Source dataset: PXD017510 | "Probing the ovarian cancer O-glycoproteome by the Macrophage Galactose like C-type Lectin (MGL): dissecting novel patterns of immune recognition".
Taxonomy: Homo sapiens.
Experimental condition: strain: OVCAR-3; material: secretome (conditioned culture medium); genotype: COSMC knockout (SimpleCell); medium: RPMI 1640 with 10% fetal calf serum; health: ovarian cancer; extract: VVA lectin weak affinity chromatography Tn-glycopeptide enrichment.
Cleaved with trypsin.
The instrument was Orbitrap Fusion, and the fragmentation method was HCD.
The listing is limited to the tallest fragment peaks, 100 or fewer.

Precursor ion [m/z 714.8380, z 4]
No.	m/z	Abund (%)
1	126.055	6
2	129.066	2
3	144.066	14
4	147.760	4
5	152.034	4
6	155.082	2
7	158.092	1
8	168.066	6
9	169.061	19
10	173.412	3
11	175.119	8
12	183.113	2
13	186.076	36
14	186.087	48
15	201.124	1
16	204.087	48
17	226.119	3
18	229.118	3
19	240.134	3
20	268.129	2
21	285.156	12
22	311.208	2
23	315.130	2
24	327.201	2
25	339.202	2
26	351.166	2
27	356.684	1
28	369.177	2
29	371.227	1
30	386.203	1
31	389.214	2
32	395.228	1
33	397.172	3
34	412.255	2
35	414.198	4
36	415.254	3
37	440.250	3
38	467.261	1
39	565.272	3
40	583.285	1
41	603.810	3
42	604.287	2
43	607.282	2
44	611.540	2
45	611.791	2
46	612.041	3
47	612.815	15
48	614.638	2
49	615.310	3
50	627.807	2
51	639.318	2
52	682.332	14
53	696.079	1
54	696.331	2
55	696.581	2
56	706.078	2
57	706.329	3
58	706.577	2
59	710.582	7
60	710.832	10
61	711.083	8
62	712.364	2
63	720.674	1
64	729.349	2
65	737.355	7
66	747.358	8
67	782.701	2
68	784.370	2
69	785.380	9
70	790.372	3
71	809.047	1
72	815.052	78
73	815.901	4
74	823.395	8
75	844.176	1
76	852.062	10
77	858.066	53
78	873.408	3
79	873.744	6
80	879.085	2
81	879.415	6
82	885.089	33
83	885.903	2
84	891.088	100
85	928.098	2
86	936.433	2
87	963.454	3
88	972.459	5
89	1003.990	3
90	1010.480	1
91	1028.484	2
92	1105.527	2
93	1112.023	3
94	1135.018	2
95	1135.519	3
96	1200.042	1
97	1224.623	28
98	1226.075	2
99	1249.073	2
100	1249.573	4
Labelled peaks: 175.12 y(1) +R, 389.21 y(3) +VD, 615.31 y(5) +PE, 712.36 y(6) +P, 356.68 y(6)^2, 815.90 y(11)^2, 639.32 y(13)^3 +RE, 682.33 y(14)^3 +E, 720.67 y(15)^3 +D, 782.70 y(16)^3 +W, 815.05 y(17)^3 +P, 858.07 y(18)^3 +E, 891.09 y(19)^3 +V, 186.09 b(2) +GQ, 285.16 b(3) +V, 414.20 b(4) +E, 169.06 b(2)-NH3, 268.13 b(3)-NH3, 397.17 b(4)-NH3, 158.09 a(2), 386.20 a(4), 710.58 precursor-NH3^4, 201.12 int(VE-CO), 229.12 int(VE), 710.83 precursor-NH3^4 iso1, 711.08 precursor-NH3^4 iso2
Sequence: GQVEPWDERET[+203.0794]RS[+203.0794]PAPPEVDR
Estimated confidence: 0.85
Modified residues: an N-acetylhexosamine on T11 and an N-acetylhexosamine on S13 | Monoisotopic mass: 2855.3210 Da | Intensity explained: 51% | Precursor neutral mass: 2855.323 Da | Residues whose order the peaks leave open: G1-Q2, R9-E10, T11-A15, P17-E18, V19-D20